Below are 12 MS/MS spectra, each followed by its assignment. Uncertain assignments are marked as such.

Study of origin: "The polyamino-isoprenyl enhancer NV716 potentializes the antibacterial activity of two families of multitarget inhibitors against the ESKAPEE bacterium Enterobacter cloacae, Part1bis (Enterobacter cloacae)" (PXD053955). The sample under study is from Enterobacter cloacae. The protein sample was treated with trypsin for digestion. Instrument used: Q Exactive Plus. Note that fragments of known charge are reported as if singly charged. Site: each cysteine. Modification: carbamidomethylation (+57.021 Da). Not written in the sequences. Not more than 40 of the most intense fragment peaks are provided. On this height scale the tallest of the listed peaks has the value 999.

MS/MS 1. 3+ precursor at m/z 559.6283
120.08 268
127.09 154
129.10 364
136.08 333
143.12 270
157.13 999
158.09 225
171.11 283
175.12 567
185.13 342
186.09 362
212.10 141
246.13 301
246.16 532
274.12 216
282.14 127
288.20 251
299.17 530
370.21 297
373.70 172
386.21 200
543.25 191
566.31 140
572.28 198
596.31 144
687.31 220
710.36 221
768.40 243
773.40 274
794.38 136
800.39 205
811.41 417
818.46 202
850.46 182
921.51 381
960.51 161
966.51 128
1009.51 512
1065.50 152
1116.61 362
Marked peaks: 175.12 y1+ +R, 596.31 y4+ +SYK(carb), 710.36 y5+ +N, 811.41 y6+ +T, 1009.51 y8+ +PT, 185.13 b2+ +AI, 299.17 b3+ +N, 370.21 b4+ +A, 158.09 y1-NH3+, 794.38 y6-NH3+, 282.14 b3-NH3+, 157.13 a2+, 186.09 int(NA), 212.10 int(NP), 136.08 immonium Y
Top candidate: AINALANPTTNSYK(carb)R
ID confidence: 90%

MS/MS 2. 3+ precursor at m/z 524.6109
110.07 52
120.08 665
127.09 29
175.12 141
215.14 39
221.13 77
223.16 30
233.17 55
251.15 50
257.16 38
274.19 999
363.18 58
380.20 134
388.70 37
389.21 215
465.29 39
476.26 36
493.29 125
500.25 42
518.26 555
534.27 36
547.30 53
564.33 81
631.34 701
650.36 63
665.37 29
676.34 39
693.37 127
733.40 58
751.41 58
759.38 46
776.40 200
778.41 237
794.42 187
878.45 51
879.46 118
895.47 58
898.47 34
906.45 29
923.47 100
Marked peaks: 175.12 y1+ +R, 274.19 y2+ +V, 389.21 y3+ +D, 518.26 y4+ +E, 631.34 y5+ +L, 778.41 y6+ +F, 879.46 y7+ +T, 380.20 b3+ +AK(carb)H, 493.29 b4+ +I, 564.33 b5+ +A, 693.37 b6+ +E, 794.42 b7+ +T, 257.16 y2-NH3+, 500.25 y4-H2O+, 363.18 b3-NH3+, 476.26 b4-NH3+, 547.30 b5-NH3+, 676.34 b6-NH3+, 776.40 b7-H2O+, 388.70 b7-H2O++, 923.47 b8-H2O+, 465.29 a4+, 665.37 a6+, 223.16 int(HI-CO), 251.15 int(HI), 110.07 immonium H, 120.08 immonium F
Top candidate: AK(carb)HIAETFLEDVR
ID confidence: 85%
Competing matches: (carb)-AKHIAETFLEDVR (5%)
Same sequence; the site is what is uncertain.

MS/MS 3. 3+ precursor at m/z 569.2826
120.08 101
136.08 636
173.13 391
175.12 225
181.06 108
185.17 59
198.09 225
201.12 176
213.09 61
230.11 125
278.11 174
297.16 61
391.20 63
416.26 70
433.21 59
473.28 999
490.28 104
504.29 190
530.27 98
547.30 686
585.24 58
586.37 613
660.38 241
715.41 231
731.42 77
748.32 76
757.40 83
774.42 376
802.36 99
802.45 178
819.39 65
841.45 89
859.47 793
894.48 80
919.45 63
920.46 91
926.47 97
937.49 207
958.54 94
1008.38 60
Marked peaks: 175.12 y1+ +R, 416.26 y3+ +QL, 473.28 y4+ +G, 586.37 y5+ +I, 715.41 y6+ +E, 802.45 y7+ +S, 859.47 y8+ +G, 958.54 y9+ +V, 585.24 b4+, 748.32 b5+ +Y, 841.45 y8-H2O+, 213.09 b2-CH4SO+, 136.08 immonium Y
Top candidate: M(ox)EK(carb)HYVGSEIGQLR
ID confidence: 75%
Competing matches: (carb)-M(ox)EKHYVGSEIGQLR (15%)
Same sequence; the site is what is uncertain.

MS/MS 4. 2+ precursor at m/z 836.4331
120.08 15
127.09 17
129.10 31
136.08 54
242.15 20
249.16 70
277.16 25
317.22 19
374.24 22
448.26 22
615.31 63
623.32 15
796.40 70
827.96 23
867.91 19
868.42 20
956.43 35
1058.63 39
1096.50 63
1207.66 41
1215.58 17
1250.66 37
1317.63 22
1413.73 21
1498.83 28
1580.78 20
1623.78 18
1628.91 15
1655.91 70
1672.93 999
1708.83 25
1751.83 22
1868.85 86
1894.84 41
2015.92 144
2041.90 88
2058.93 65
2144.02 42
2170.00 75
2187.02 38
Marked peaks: 317.22 y3+ +GIK, 1317.63 y12+, 242.15 b3+ +LAG, 129.10 y1-H2O+
Top candidate: LAGLTAQN(deam)EDQNVGIK
ID confidence: 25%
Competing matches: LAGLTAQNEDQN(deam)VGIK (20%)
Same sequence; the site is what is uncertain.

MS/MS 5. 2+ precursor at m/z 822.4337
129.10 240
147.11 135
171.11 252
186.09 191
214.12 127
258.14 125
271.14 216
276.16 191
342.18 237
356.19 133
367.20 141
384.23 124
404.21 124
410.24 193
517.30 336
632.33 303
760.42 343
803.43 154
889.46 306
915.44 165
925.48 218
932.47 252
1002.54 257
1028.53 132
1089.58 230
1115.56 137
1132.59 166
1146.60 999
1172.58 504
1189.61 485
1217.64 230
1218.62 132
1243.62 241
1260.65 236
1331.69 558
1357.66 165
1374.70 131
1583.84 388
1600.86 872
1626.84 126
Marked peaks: 147.11 y1+ +K, 276.16 y2+ +E, 404.21 y3+ +Q, 517.30 y4+ +L, 632.33 y5+ +D, 803.43 y6+ +K(carb), 932.47 y7+ +E, 1132.59 y9+ +SL, 1189.61 y10+ +G, 1260.65 y11+ +A, 1374.70 y12+ +N, 171.11 b2+ +IG, 384.23 b4+ +VN, 129.10 y1-H2O+, 258.14 y2-H2O+, 915.44 y7-NH3+, 1028.53 y8-NH3+, 1115.56 y9-NH3+, 1172.58 y10-NH3+, 1243.62 y11-NH3+, 1357.66 y12-NH3+, 367.20 b4-NH3+, 186.09 int(NA), 214.12 int(VN), 271.14 int(GVN), 342.18 int(GVNA)
Top candidate: IGVNAGSLEK(carb)DLQEK
ID confidence: 80%

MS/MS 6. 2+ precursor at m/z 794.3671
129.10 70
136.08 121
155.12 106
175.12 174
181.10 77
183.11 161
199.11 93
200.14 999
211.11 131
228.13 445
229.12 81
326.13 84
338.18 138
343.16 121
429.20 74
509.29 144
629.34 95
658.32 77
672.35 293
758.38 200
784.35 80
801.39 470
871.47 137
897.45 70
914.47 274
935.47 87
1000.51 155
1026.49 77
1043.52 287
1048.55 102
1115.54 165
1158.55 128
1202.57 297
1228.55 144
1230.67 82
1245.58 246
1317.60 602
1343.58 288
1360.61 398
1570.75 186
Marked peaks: 175.12 y1+ +R, 338.18 y2+ +Y, 509.29 y3+ +K(carb), 672.35 y4+ +Y, 801.39 y5+ +E, 914.47 y6+ +I, 1043.52 y7+ +E, 1158.55 y8+ +D, 1245.58 y9+ +S, 1360.61 y10+ +D, 228.13 b2+ +NL, 343.16 b3+ +D, 897.45 y6-NH3+, 1026.49 y7-NH3+, 1228.55 y9-NH3+, 1343.58 y10-NH3+, 211.11 b2-NH3+, 326.13 b3-NH3+, 200.14 a2+, 229.12 int(LD), 136.08 immonium Y
Top candidate: NLDSDEIEYK(carb)YR
ID confidence: 90%

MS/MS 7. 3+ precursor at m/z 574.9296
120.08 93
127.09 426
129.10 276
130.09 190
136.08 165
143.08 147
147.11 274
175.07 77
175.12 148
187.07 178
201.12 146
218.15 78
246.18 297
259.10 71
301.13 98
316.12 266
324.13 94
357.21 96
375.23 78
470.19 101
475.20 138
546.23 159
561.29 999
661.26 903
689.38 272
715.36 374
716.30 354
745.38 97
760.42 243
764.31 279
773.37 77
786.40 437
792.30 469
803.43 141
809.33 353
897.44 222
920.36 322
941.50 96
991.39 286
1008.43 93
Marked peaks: 147.11 y1+ +K, 246.18 y2+ +V, 375.23 y3+ +E, 561.29 y5+ +GE, 803.43 y7+ +AK(carb), 175.07 b2+ +SS, 475.20 b4+ +YH, 546.23 b5+ +A, 661.26 b6+ +D, 792.30 b7+ +M, 920.36 b8+ +Q, 991.39 b9+ +A, 129.10 y1-H2O+, 130.09 y1-NH3+, 357.21 y3-H2O+, 715.36 y6-NH3+, 786.40 y7-NH3+, 764.31 a7+, 187.07 int(AD), 301.13 int(YH), 316.12 int(GEE), 324.13 int(HAD), 136.08 immonium Y
Top candidate: SSYHADMQAK(carb)GEEVK
ID confidence: 90%

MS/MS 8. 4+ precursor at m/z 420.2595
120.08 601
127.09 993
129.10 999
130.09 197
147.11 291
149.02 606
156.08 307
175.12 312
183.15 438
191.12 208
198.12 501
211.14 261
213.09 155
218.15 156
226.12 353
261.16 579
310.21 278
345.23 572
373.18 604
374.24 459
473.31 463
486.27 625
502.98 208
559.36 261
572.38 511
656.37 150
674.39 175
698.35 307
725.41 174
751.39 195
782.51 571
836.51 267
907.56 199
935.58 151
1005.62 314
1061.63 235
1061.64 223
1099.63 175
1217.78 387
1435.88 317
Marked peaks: 147.11 y1+ +K, 261.16 y2+ +N, 374.24 y3+ +I, 473.31 y4+ +V, 572.38 y5+ +V, 782.51 y7+ +PI, 1217.78 y11+, 1435.88 y13+ +FA, 502.98 y14+++ +A, 129.10 y1-H2O+, 130.09 y1-NH3+, 226.12 b2-NH3+, 373.18 b3-NH3+, 751.39 b7-NH3+, 310.21 int(PIV), 120.08 immonium F
Top candidate: (carb)-KAFAHGLKPIVVINK
ID confidence: 45%
Competing matches: K(carb)AFAHGLKPIVVINK (30%); KAFAHGLK(carb)PIVVINK (15%)
Same sequence; the site is what is uncertain.

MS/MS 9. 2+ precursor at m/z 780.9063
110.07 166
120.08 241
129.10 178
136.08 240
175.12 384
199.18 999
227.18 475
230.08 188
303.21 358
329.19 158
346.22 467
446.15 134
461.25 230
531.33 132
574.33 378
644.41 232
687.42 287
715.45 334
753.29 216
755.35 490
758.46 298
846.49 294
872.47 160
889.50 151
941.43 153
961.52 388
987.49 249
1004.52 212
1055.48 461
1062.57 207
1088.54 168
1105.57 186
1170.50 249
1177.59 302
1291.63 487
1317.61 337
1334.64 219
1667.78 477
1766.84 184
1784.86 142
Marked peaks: 175.12 y1+ +R, 346.22 y2+ +K(carb), 461.25 y3+ +D, 574.33 y4+ +I, 687.42 y5+ +I, 758.46 y6+ +A, 889.50 y7+ +M, 1004.52 y8+ +D, 1105.57 y9+ +T, 1334.64 y11+ +ND, 227.18 b2+ +LL, 987.49 b9+, 329.19 y2-NH3+, 872.47 y7-NH3+, 1088.54 y9-NH3+, 1317.61 y11-NH3+, 199.18 a2+, 230.08 int(ND), 446.15 int(NDTD)
Top candidate: LLNDTDMAIIDK(carb)R
ID confidence: 90%

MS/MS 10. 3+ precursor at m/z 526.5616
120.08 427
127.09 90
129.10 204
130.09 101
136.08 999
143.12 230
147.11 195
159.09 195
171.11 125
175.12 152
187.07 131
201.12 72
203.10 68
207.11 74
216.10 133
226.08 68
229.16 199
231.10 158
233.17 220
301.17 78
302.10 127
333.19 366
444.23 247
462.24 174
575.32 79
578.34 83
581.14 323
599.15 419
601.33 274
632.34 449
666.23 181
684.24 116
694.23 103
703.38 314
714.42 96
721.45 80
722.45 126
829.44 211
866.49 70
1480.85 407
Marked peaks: 147.11 y1+ +K, 333.19 y2+ +W, 462.24 y3+ +E, 575.32 y4+ +I, 632.34 y5+ +G, 703.38 y6+ +A, 599.15 b5+, 129.10 y1-H2O+, 130.09 y1-NH3+, 444.23 y3-H2O+, 226.08 b2-H2O+, 581.14 b5-H2O+, 694.23 b6-H2O+, 216.10 a2+, 143.12 int(GI-CO), 171.11 int(GI), 136.08 immonium Y, 159.09 immonium W
Top candidate: ENSEDIYAGIEWK + an aluminium ion in place of three protons (+23.958 Da) (site open)
ID confidence: 90%

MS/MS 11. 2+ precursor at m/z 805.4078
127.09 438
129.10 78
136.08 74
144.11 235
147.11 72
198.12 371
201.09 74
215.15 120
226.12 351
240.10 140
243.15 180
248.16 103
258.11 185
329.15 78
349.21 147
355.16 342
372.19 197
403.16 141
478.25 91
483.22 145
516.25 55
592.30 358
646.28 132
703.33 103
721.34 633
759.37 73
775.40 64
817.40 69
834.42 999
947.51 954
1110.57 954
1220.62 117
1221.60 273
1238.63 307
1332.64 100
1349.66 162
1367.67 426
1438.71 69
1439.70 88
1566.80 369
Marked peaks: 147.11 y1+ +K, 248.16 y2+ +T, 349.21 y3+ +T, 478.25 y4+ +E, 592.30 y5+ +N, 721.34 y6+ +E, 834.42 y7+ +L, 947.51 y8+ +L, 1110.57 y9+ +Y, 1238.63 y10+ +Q, 1367.67 y11+ +E, 1438.71 y12+ +A, 243.15 b2+ +K(carb)A, 372.19 b3+ +E, 129.10 y1-H2O+, 703.33 y6-H2O+, 817.40 y7-NH3+, 1220.62 y10-H2O+, 1221.60 y10-NH3+, 1349.66 y11-H2O+, 226.12 b2-NH3+, 355.16 b3-NH3+, 483.22 b4-NH3+, 646.28 b5-NH3+, 759.37 b6-NH3+, 144.11 a1+, 215.15 a2+, 201.09 int(AE), 240.10 int(EQ-H2O), 258.11 int(EQ), 329.15 int(AEQ), 136.08 immonium Y, 1439.70 y12+ isotope
Top candidate: K(carb)AEQYLLENETTK
ID confidence: 90%

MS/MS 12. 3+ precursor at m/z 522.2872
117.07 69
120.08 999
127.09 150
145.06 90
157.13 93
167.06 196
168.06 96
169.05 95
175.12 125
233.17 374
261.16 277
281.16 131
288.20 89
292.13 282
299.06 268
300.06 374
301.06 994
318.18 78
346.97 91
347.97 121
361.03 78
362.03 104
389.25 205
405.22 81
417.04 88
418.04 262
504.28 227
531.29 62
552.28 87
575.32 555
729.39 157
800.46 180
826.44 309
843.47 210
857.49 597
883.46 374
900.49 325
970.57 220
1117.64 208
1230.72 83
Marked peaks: 175.12 y1+ +R, 288.20 y2+ +I, 389.25 y3+ +T, 504.28 y4+ +D, 575.32 y5+ +A, 843.47 y7+ +PK(carb), 900.49 y8+ +G, 145.06 b2+ +SG, 292.13 b3+ +F, 405.22 b4+ +I, 552.28 b5+ +F, 531.29 b10++, 729.39 y6-NH3+, 826.44 y7-NH3+, 883.46 y8-NH3+, 117.07 a2+, 233.17 int(FI-CO), 261.16 int(FI), 318.18 int(GFI), 120.08 immonium F
Top candidate: SGFIFIGPK(carb)ADTIR
ID confidence: 90%